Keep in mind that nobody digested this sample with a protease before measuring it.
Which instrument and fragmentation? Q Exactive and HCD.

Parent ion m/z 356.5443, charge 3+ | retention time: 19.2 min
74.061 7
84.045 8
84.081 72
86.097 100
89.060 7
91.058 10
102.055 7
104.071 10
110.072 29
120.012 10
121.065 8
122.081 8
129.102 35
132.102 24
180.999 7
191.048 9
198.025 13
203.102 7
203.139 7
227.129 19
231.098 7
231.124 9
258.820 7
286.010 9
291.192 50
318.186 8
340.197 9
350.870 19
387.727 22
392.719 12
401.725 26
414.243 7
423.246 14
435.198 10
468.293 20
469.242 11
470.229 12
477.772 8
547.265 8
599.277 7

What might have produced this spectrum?
KDKDIKHAL
Assignment confidence: 99%

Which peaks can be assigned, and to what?
84.081 immonium K-NH3, 86.097 immonium L/I, 110.072 immonium H, 132.102 y(1)+, 203.139 y(2)+, 291.192 y(5)++, 340.197 y(3)+, 350.870 p-NH3+++, 468.293 y(4)+, 469.242 b(4)-H2O+, 470.229 b(4)-NH3+

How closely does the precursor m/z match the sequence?
The mass error is -2.3 ppm, as the calculated m/z is 356.5451.